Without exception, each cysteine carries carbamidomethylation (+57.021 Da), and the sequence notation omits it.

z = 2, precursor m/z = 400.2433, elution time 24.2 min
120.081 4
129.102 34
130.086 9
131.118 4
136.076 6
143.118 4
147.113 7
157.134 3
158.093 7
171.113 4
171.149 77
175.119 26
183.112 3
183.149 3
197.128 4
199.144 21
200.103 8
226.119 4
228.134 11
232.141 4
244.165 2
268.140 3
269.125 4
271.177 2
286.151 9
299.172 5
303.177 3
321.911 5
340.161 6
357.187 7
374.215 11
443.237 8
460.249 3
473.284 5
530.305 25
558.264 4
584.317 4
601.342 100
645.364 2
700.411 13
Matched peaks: [(175.119, "y1"), (303.177, "y2"), (374.215, "y3"), (473.284, "y4"), (530.305, "y5"), (601.342, "y6"), (700.411, "y7"), (199.144, "b2"), (158.093, "y1-NH3"), (286.151, "y2-NH3"), (357.187, "y3-NH3"), (584.317, "y6-NH3"), (171.149, "a2"), (143.118, "internal VA-CO"), (171.113, "internal VA"), (200.103, "internal AQ"), (228.134, "internal VAG"), (299.172, "internal VAQ")]
Putative peptide: VVAGVAQR
P(correct): 99%
Calculated monoisotopic mass: 798.4712 Da; Mass error: +1.1 ppm; Backbone bonds with an ion: 7 of 7; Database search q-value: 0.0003; Source protein: Glycerate kinase (glxK, Q73R83); Protein positions: 313-320; Species: Treponema denticola; Precursor neutral mass: 798.472 Da

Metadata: The biological material was derived from Treponema denticola ATCC 35405. Conditions of this sample: strain: ATCC 35405. The enzyme used for digestion was trypsin. How were the spectra acquired? On Q Exactive, using HCD.